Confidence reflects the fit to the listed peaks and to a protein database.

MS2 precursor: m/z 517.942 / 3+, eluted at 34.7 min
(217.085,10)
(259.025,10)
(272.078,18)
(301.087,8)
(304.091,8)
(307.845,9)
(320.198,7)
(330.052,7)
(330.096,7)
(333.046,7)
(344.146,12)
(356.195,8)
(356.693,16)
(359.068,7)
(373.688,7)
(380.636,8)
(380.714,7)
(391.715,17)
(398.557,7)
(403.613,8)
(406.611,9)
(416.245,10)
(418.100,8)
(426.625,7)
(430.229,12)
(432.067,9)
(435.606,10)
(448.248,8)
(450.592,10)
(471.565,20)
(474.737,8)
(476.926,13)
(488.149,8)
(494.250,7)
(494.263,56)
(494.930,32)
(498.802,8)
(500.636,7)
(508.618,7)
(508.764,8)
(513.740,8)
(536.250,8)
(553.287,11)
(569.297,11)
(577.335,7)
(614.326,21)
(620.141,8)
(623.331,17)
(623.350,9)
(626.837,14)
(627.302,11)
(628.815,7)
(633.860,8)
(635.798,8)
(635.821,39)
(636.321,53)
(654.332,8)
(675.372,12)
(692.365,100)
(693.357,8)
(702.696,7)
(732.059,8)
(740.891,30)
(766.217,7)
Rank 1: APIQRTDFGIFRM (confidence 0.90)
PTMs: none
Formula: C70H110N20O18S
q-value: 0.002
Protein: Methylcrotonoyl-CoA carboxylase beta chain, mitochondrial (Mccc2, Q3ULD5)
Residues: 551-563
Precursor neutral mass: 1550.804 Da
Order not shown by the fragments: Q4-D7, G9-M13
Ions assigned: y11^2 (692.365) | y12^3 (494.263) | y10^2 iso1 (636.321) | y10^2 (635.821) | y12^2 (740.891) | y5 (623.331) | b7^2 (391.715) | y10-NH3^2 (627.302)

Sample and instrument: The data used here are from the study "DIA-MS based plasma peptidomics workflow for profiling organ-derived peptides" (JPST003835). The specimen is from Mus musculus. The sample: material: kidney; extract: endogenous peptide extract. The analysis was done without digesting the sample with a protease. Spectra were acquired on timsTOF HT.